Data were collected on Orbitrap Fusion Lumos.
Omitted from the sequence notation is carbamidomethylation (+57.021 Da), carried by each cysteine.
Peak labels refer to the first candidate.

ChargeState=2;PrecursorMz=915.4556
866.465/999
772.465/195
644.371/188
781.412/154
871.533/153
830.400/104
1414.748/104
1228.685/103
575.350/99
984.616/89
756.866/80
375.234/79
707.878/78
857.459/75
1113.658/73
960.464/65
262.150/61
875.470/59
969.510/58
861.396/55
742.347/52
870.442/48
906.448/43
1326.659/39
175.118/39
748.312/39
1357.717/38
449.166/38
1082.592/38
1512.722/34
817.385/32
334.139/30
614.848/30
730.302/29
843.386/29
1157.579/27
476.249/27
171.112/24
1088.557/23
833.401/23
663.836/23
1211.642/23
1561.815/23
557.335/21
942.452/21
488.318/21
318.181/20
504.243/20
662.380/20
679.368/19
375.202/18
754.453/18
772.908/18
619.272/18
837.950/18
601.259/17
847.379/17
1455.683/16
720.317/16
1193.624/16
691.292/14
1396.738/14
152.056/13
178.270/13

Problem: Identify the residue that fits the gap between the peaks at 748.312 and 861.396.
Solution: A difference of 113.084 is observed; it matches leucine or isoleucine (L/I), residue mass 113.084.

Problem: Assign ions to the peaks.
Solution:
ion	m/z
y1	175.118
y2	262.150
y3	375.234
y4	488.318
y5	575.350
y6	742.347
y7	870.442
y8	969.510
y9	1082.592
y10	1211.642
y11	1326.659
y11^2+	663.836
y13	1512.722
y13^2+	756.866
y14^2+	830.400
b2	171.112
b3	318.181
b4	375.202
b5	504.243
b6	619.272
b7	748.312
b8	861.396
b9	960.464
b10	1088.557
b13	1455.683
y5-H2O	557.335
y6-H3PO4	644.371
y7-H3PO4	772.465
y8-H3PO4	871.533
y8-H2O^2+	476.249
y9-H3PO4	984.616
y10-H3PO4	1113.658
y10-H2O	1193.624
y11-H3PO4	1228.685
y11-H3PO4^2+	614.848
y13-H3PO4	1414.748
y13-H3PO4^2+	707.878
y14-H3PO4	1561.815
y14-H3PO4^2+	781.412
y15-H3PO4^2+	837.950
b6-H2O	601.259
b7-H2O	730.302
b8-H2O	843.386
b9-H2O	942.452
b11-H3PO4	1157.579
a7	720.317
a8	833.401
precursor-H3PO4^2+	866.465
precursor-H2O^2+	906.448
FGE internal	334.139
FGED internal	449.166

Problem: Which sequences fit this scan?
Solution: GLFGEDELVKS[Phospho]SILSR
Conf.: probable, 90%
Next best: GLFGEDELVKSS[Phospho]ILSR (outside chance, 10%)
Localization is not certain.

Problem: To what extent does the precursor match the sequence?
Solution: Calculated m/z 915.4559 implies an error of -0.3 ppm.

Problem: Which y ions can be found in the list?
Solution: y1, y2, y3, y4, y5, y6, y7, y8, y9, y10, y11, y13 and y14.